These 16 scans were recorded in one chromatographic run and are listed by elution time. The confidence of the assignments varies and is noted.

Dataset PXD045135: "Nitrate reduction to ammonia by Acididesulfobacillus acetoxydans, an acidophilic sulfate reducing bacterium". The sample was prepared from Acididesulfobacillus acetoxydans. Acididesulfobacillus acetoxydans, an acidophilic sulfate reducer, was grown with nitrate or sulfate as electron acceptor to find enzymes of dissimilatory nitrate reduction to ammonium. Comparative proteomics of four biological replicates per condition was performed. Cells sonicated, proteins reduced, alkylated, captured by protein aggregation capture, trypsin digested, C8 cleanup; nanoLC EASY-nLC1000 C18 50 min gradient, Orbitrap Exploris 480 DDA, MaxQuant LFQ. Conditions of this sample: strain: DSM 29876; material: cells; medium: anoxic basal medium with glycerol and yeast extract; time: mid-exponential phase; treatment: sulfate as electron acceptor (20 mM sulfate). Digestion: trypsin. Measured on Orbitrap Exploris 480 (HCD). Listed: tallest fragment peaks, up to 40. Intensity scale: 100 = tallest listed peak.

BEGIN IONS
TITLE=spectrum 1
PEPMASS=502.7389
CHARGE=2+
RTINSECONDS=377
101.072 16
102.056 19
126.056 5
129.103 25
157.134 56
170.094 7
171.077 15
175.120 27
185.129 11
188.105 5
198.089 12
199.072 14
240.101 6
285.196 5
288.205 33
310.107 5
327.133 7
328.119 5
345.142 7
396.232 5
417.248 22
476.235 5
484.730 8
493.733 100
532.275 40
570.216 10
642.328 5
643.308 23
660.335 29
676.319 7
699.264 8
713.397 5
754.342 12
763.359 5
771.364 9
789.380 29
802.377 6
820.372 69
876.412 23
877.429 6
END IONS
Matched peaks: {"175.120": "y1 +R", "288.205": "y2 +I", "417.248": "y3 +E", "532.275": "y4 +D", "660.335": "y5 +Q", "789.380": "y6 +E", "876.412": "y7 +S", "345.142": "b3 +QSE", "642.328": "y5-H2O", "643.308": "y5-NH3", "771.364": "y6-H2O", "198.089": "b2-H2O", "199.072": "b2-NH3", "327.133": "b3-H2O", "328.119": "b3-NH3", "570.216": "b5-H2O", "699.264": "b6-H2O", "101.072": "a1", "188.105": "a2", "493.733": "prec-H2O^2+", "102.056": "imm. E"}
Best match: QSEQDEIR
Estimated probability: 0.99
Modified residues: none
Formula: C39H65N13O18
Protein: HTH domain of SpoOJ/ParA/ParB/RepB protein (DEACI_0271, A0A8S0Y1M2)
Location: 199-206
Precursor neutral mass: 1003.463 Da

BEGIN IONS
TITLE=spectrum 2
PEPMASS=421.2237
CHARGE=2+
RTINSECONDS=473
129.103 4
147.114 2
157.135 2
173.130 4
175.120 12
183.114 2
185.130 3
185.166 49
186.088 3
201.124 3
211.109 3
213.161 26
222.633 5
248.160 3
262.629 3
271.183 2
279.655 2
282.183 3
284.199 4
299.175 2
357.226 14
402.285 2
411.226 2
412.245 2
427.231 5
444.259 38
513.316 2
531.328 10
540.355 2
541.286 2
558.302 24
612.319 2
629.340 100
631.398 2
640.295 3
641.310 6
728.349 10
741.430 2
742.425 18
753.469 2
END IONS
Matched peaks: {"147.114": "y1 +K", "248.160": "y2 +T", "411.226": "y3 +Y", "641.310": "y5 +TE", "728.349": "y6 +S", "201.124": "b2 +LS", "129.103": "y1-H2O", "183.114": "b2-H2O", "173.130": "a2"}
Best match: LSTEYTK
Estimated probability: 0.90
Modified residues: none
Formula: C37H60N8O14
Protein: Oligoendopeptidase F (DEACI_1068, A0A8S0Y288)
Location: 137-143
Precursor neutral mass: 840.433 Da
Apparently also in the isolation window: VLANPATR (2+), giving y1 175.120, b2 213.161, b3 284.199, y4 444.259, y5 558.302, y6 629.340, y7 742.425

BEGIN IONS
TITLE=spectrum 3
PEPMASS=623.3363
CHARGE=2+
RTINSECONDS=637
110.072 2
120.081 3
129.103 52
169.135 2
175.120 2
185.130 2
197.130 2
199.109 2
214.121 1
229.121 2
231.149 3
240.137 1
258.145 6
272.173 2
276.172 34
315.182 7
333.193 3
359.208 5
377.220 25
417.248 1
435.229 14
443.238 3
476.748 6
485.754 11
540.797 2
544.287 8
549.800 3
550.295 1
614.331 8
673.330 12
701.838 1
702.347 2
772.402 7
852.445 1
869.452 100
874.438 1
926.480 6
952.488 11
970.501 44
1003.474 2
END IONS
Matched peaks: {"175.120": "y1 +R", "272.173": "y2 +P", "443.238": "y4 +GN", "544.287": "y5 +T", "673.330": "y6 +E", "772.402": "y7 +V", "869.452": "y8 +P", "435.229": "y8^2+", "970.501": "y9 +T", "485.754": "y9^2+", "549.800": "y10^2+ +K", "276.172": "b2 +FK", "377.220": "b3 +T", "952.488": "y9-H2O", "476.748": "y9-H2O^2+", "540.797": "y10-H2O^2+", "359.208": "b3-H2O", "614.331": "prec-H2O^2+", "169.135": "internal PV-CO", "197.130": "internal PV", "199.109": "internal TP", "229.121": "internal VE", "120.081": "imm. F"}
Best match: FKTPVETGNPR
Estimated probability: 0.99
Modified residues: none
Formula: C55H88N16O17
Protein: CobQ/CobB/MinD/ParA nucleotide binding domain protein (DEACI_4122, A0A8S0WAB2)
Location: 257-267
Precursor neutral mass: 1244.658 Da

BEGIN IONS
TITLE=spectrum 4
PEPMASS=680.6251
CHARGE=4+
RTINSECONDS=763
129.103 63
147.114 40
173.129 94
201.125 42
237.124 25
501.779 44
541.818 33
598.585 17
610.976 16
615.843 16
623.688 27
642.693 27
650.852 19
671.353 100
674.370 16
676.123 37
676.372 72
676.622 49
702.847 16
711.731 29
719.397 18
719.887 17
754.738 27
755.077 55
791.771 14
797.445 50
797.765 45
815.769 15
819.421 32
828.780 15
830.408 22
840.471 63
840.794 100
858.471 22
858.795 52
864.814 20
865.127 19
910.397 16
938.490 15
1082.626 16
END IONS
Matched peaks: {"147.114": "y1 +K", "1082.626": "y10", "541.818": "y10^2+", "719.397": "y13^2+ +PEE", "711.731": "y19^3+", "754.738": "y20^3+ +E", "797.445": "y21^3+ +K", "840.471": "y22^3+ +E", "201.125": "b2 +TV", "819.421": "b14^2+", "815.769": "b22^3+", "858.471": "b23^3+ +K", "129.103": "y1-H2O", "173.129": "a2", "676.123": "prec-H2O^4+", "676.372": "prec-NH3^4+", "676.622": "prec-NH3^4+ isotope", "755.077": "y20^3+ isotope"}
Best match: TVEKEITERPVPEEPAAERPVSKK
Estimated probability: 0.90
Modified residues: none
Formula: C118H199N33O40
Protein: RCC1 domain-containing protein, alpha-tubulin suppressor (DEACI_2872, A0A8S0W970)
Location: 27-50
Precursor neutral mass: 2718.471 Da

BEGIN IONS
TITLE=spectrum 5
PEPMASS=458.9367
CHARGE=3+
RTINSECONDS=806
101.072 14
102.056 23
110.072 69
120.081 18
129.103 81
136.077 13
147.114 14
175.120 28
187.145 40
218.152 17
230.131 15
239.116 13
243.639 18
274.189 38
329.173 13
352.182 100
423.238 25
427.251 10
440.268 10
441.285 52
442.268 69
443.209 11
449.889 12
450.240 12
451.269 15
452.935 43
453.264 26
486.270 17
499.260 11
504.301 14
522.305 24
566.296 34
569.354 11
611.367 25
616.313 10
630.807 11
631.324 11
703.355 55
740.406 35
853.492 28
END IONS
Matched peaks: {"147.114": "y1 +K", "611.367": "y6", "740.406": "y7 +E", "853.492": "y8 +L", "427.251": "y8^2+", "239.116": "b2 +HT", "423.238": "b4 +LA", "522.305": "b5 +V", "129.103": "y1-H2O", "504.301": "b5-H2O", "452.935": "prec-H2O^3+", "453.264": "prec-NH3^3+", "102.056": "imm. E", "110.072": "imm. H"}
Best match: HTLAVLEGRPGPK
Estimated probability: 0.99
Modified residues: none
Formula: C61H103N19O17
Protein: Anthranilate phosphoribosyltransferase (trpD, A0A8S0WPN4)
Location: 275-287
Precursor neutral mass: 1373.788 Da

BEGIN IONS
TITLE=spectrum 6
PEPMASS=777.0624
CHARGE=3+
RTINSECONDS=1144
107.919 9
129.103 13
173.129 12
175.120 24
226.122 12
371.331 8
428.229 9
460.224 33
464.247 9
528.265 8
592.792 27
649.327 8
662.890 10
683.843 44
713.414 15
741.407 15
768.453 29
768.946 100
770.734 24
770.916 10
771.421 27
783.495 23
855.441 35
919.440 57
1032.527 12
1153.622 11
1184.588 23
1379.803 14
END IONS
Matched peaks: {"919.440": "y8", "460.224": "y8^2+", "1032.527": "y9 +L", "741.407": "b7", "528.265": "b10^2+ +EAN", "1184.588": "b11 +E", "592.792": "b11^2+", "649.327": "b12^2+ +I", "129.103": "y1-H2O", "855.441": "y8-CH4SO", "173.129": "a2", "713.414": "a7"}
Best match: TVNNRGVEANEILPPNM(ox)PGYK
Estimated probability: 0.90
Modified residues: oxidation on M17
Formula: C100H161N29O33S
Protein: Periplasmic oligopeptide-binding protein (DEACI_1014, A0A8S0WWL1)
Location: 354-374
Precursor neutral mass: 2328.165 Da

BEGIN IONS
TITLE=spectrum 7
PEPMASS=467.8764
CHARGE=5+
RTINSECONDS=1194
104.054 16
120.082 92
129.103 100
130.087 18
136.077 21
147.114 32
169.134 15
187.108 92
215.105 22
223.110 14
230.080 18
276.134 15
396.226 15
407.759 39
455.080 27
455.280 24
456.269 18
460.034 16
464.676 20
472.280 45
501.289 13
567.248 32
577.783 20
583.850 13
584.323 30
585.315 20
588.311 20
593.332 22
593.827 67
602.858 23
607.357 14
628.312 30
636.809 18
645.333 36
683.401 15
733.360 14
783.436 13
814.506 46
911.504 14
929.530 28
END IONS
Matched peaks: {"147.114": "y1 +K", "472.280": "y4 +PVE", "783.436": "y7 +PVD", "911.504": "y8 +K", "456.269": "y8^2+", "276.134": "b2 +M(ox)K", "129.103": "y1-H2O", "130.087": "y1-NH3", "602.858": "y11-H2O^2+", "455.080": "prec-CH4SO^5+", "104.054": "imm. M", "455.280": "prec-CH4SO^5+ isotope"}
Best match: M(ox)KIKPLDDRVLVKPVDPVEK
Estimated probability: 0.90
Modified residues: oxidation on M1
Formula: C105H183N27O30S
Protein: Co-chaperonin GroES (groES, A0A8S0X5N0)
Location: 1-20
Precursor neutral mass: 2334.346 Da

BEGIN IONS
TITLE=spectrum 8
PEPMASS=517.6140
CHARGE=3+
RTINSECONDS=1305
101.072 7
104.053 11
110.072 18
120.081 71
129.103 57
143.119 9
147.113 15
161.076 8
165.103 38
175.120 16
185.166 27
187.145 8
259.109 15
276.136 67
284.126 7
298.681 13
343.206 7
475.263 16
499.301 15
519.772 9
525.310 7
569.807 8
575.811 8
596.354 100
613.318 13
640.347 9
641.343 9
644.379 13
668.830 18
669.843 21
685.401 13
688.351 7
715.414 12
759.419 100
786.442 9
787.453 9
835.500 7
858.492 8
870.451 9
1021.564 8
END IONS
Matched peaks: {"147.113": "y1 +K", "835.500": "y7", "1021.564": "y9 +AD", "575.811": "y10^2+ +E", "669.843": "y12^2+ +GM", "129.103": "y1-H2O", "185.166": "a2", "101.072": "imm. Q", "104.053": "imm. M"}
Best match: VLGMEADGKYQVIK
Estimated probability: 0.90
Modified residues: none
Formula: C69H115N17O21S
Protein: Elongation factor G (DEACI_2069, A0A8S0VWZ4)
Location: 607-620
Precursor neutral mass: 1549.820 Da

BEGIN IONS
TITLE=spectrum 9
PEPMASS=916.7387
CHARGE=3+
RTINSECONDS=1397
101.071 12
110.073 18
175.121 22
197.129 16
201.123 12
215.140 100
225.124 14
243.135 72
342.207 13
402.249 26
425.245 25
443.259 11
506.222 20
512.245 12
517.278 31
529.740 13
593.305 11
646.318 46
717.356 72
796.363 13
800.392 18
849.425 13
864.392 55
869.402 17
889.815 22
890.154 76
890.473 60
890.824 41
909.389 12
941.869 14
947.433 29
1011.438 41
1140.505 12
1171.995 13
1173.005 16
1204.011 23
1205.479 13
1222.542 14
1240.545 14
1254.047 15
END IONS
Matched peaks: {"175.121": "y1 +R", "402.249": "y3 +NL", "517.278": "y4 +D", "646.318": "y5 +E", "717.356": "y6 +A", "864.392": "y7 +M(ox)", "1011.438": "y8 +M(ox)", "506.222": "y8^2+", "1240.545": "y10 +TQ", "1204.011": "y20^2+", "243.135": "b2 +EL", "342.207": "b3 +V", "443.259": "b4 +T", "869.402": "b15^2+", "800.392": "y7-CH4SO", "947.433": "y8-CH4SO", "1222.542": "y10-H2O", "225.124": "b2-H2O", "425.245": "b4-H2O", "849.425": "b7-H2O", "796.363": "b14-H2O^2+", "215.140": "a2", "201.123": "internal VT", "101.071": "imm. Q", "110.073": "imm. H"}
Best match: ELVTWTHPANDEDTQM(ox)M(ox)AEDNLR
Estimated probability: 0.99
Modified residues: oxidation on M16 and oxidation on M17
Formula: C113H174N32O44S2
Protein: CoB--CoM heterodisulfide reductase 1 iron-sulfur subunit A (DEACI_0457, A0A8S0W1S7)
Location: 93-115
Precursor neutral mass: 2747.194 Da

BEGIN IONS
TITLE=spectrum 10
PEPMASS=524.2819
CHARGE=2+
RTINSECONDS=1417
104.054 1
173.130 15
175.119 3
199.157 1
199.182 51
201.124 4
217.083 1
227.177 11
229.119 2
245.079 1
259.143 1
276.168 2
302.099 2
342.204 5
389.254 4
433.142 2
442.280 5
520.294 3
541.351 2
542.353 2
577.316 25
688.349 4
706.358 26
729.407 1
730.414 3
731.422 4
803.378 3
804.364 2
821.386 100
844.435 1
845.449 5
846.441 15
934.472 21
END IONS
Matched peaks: {"175.119": "y1 +R", "276.168": "y2 +T", "389.254": "y3 +L", "520.294": "y4 +M", "577.316": "y5 +G", "706.358": "y6 +E", "821.386": "y7 +D", "934.472": "y8 +L", "227.177": "b2 +LL", "342.204": "b3 +D", "259.143": "y2-NH3", "688.349": "y6-H2O", "803.378": "y7-H2O", "804.364": "y7-NH3", "199.182": "a2", "217.083": "internal DE-CO", "229.119": "internal LD", "245.079": "internal DE", "302.099": "internal DEG", "433.142": "internal DEGM", "104.054": "imm. M"}
Best match: LLDEGMLTR
Estimated probability: 0.99
Modified residues: none
Formula: C44H78N12O15S
Protein: Uncharacterized protein (DEACI_2496, A0A8S0XXK7)
Location: 11-19
Precursor neutral mass: 1046.549 Da
Apparently also in the isolation window: SIDGMVPIGR (2+), giving b2 201.124, y4 442.280, y5 541.351, y7 729.407, y8 844.435

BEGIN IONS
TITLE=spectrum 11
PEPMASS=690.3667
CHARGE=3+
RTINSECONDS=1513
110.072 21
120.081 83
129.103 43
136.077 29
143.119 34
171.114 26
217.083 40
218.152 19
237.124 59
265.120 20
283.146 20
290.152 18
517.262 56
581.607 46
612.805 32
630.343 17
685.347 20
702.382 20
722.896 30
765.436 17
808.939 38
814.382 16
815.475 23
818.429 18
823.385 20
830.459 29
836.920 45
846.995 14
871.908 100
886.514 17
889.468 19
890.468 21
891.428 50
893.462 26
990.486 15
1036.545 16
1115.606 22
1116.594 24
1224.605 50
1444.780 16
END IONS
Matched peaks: {"815.475": "y8", "886.514": "y9 +A", "808.939": "y17^2+", "890.468": "y18^2+ +Y", "290.152": "b3 +AAF", "129.103": "y1-H2O", "120.081": "imm. F", "136.077": "imm. Y"}
Best match: AAFYSSDGLGTLAGGKQLQGK
Estimated probability: 0.60
Other contenders: another sequence or form (0.40)
Precursor neutral mass: 2068.078 Da

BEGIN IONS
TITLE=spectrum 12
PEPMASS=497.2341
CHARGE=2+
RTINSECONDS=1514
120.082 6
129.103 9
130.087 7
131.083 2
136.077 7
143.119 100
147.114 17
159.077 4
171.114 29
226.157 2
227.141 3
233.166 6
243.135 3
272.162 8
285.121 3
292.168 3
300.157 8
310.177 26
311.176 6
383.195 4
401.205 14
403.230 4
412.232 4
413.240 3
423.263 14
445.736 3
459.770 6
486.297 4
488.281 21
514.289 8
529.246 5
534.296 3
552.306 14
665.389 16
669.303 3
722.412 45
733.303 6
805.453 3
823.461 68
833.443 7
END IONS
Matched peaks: {"285.121": "y2 +HE", "529.246": "y4 +PF", "733.303": "y6 +GM(ox)", "669.303": "y6-CH4SO", "233.166": "a2", "120.082": "imm. F"}
Best match: LFGM(ox)PFHE
Estimated probability: 0.65
Other contenders: LEM(ox)DDINK (0.05); another sequence or form (0.30)
More than one peptide fits the precursor and some of the fragments.
Precursor neutral mass: 992.454 Da
Apparently also in the isolation window: GLTGLEIYK (2+), giving y1 147.114, b2 171.114, b3 272.162, y2 310.177, y3 423.263, y4 552.306, y5 665.389, y6 722.412, y7 823.461

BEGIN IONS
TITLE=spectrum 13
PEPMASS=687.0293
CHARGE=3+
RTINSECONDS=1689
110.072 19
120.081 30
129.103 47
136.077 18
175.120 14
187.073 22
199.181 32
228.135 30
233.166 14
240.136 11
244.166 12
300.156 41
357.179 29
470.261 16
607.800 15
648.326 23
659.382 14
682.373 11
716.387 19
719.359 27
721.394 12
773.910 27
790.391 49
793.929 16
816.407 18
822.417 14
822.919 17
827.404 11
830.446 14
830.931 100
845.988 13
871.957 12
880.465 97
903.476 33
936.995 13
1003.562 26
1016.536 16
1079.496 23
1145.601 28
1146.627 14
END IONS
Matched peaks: {"716.387": "y13^2+", "773.910": "y14^2+ +D", "830.931": "y15^2+ +N", "880.465": "y16^2+ +V", "187.073": "b2 +DA", "300.156": "b3 +I", "129.103": "y1-H2O", "822.417": "y15-NH3^2+", "871.957": "y16-NH3^2+", "822.919": "y15-NH3^2+ isotope"}
Best match: DAIVNDDDMIAALRSGRVK
Estimated probability: 0.90
Modified residues: none
Formula: C85H147N27O30S
Protein: D-3-phosphoglycerate dehydrogenase (DEACI_0272, A0A8S0XAA9)
Location: 230-248
Precursor neutral mass: 2058.066 Da
Apparently also in the isolation window: VQELLAAGMDVAR (2+), giving y1 175.120, b2 228.135, b3 357.179, b4 470.261, y7 719.359, y8 790.391, y9 903.476, y11 1145.601

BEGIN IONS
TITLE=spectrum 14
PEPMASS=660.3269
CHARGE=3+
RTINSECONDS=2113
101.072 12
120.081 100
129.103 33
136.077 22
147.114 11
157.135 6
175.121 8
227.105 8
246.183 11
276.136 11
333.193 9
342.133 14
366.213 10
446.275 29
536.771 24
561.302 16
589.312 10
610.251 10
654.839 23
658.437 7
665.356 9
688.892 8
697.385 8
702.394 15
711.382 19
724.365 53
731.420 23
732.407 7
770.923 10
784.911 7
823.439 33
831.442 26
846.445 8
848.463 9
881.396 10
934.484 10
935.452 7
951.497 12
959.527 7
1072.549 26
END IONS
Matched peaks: {"175.121": "y1 +R", "333.193": "y3 +GT", "446.275": "y4 +I", "561.302": "y5 +D", "724.365": "y6 +Y", "823.439": "y7 +V", "951.497": "y8 +Q", "881.396": "b9", "934.484": "y8-NH3", "654.839": "y11-H2O^2+", "276.136": "internal FQ", "610.251": "internal PDQGPD", "101.072": "imm. Q", "120.081": "imm. F", "136.077": "imm. Y"}
Best match: ASPDQGPDLFQVYDIGTR
Estimated probability: 0.90
Modified residues: none
Formula: C87H131N23O30
Protein: Bacterial extracellular solute-binding protein (DEACI_1310, A0A8S0XVX2)
Location: 88-105
Precursor neutral mass: 1977.959 Da
Apparently also in the isolation window: TRSPFLEKYADLFPEDPMKEVK (4+), giving y1 147.114, y2 246.183, b5 589.312, b6 702.394, y6 731.420, b7 831.442, y7 846.445, y9 1072.549

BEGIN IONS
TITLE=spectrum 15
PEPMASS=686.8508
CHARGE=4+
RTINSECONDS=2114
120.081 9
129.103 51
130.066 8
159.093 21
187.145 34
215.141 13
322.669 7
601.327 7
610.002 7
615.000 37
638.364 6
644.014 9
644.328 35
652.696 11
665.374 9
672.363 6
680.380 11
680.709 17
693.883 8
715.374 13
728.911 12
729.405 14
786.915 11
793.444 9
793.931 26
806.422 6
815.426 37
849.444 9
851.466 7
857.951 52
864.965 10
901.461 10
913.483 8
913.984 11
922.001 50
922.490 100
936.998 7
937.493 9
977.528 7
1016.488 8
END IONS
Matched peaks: {"644.328": "y6", "322.669": "y6^2+", "715.374": "y7 +A", "901.461": "y8 +W", "1016.488": "y9 +D", "665.374": "b11^2+", "693.883": "b12^2+ +G", "729.405": "b13^2+ +A", "786.915": "b14^2+ +D", "815.426": "b15^2+ +G", "864.965": "b16^2+ +V", "922.490": "b17^2+ +D", "129.103": "y1-H2O", "806.422": "b15-H2O^2+", "913.483": "b17-H2O^2+", "159.093": "imm. W", "913.984": "b17-H2O^2+ isotope"}
Best match: QRVDLVAREVYGADGVDWAPEAEAK
Estimated probability: 0.90
Modified residues: none
Formula: C120H186N34O40
Protein: Formate--tetrahydrofolate ligase (fhs, A0A8S0VVP6)
Location: 474-498
Precursor neutral mass: 2743.374 Da

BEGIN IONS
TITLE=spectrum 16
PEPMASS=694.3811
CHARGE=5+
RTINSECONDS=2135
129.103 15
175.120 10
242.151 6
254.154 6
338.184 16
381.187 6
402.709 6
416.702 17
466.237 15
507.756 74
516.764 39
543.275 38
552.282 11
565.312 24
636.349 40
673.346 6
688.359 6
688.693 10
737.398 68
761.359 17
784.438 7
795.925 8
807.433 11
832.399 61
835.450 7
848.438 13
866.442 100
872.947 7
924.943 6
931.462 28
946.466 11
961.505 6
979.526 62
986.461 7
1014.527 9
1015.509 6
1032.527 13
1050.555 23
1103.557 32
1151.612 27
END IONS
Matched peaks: {"175.120": "y1 +R", "565.312": "y5", "636.349": "y6 +A", "866.442": "y8 +TE", "979.526": "y9 +L", "1050.555": "y10 +A", "848.438": "y8-H2O"}
Best match: FEVEGKTLKSTLGDLGLTLTADKALTEAYAVGR
Estimated probability: 0.60
Other contenders: another sequence or form (0.40)
Precursor neutral mass: 3466.869 Da
Apparently also in the isolation window: AGNKGFDAAVTAIETANLYR (3+), giving y2 338.184, y6 737.398, b8 761.359, b9 832.399, b10 931.462, b12 1103.557, y10 1151.612